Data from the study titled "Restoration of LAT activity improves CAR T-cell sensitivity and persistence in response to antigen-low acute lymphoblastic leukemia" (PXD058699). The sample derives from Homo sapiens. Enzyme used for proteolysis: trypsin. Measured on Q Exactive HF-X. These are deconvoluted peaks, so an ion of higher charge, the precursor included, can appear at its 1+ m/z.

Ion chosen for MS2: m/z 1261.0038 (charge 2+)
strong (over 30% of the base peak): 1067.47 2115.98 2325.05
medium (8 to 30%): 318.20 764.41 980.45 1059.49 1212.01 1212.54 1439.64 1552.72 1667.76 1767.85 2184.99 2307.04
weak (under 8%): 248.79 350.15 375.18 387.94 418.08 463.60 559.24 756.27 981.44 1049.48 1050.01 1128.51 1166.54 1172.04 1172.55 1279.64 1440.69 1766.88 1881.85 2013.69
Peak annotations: 318.20 y2 +HR[Label:13C(6)], 980.45 y7, 1067.47 y8 +S, 1166.54 y9 +V, 1279.64 y10 +L, 1439.64 y11 +C[Carbamidomethyl], 1552.72 y12 +L, 1667.76 y13 +D, 1881.85 y15 +DV, 2115.98 y17 +PH, 1049.48 y17-H2O²⁺, 2184.99 y18-H3PO4, 1128.51 y19-H3PO4²⁺, 756.27 b7-H3PO4, 1212.01 p-H3PO4²⁺, 350.15 int(PHD)
Peptide: S[Phospho]AS[Phospho]PHDVDLC[Carbamidomethyl]LVSPC[Carbamidomethyl]EFEHR[Label:13C(6)]
ID confidence: 0.99
Other contenders: none
Backbone bonds with an ion: 10 of 19
Protein: Microtubule-associated protein 1S (MAP1S, Q66K74)
Protein positions: 729-748
Neutral mass: 2519.993 Da
Order not shown by the fragments: S1-S3, P4-H5, D6-V7, P14-E18, H19-R20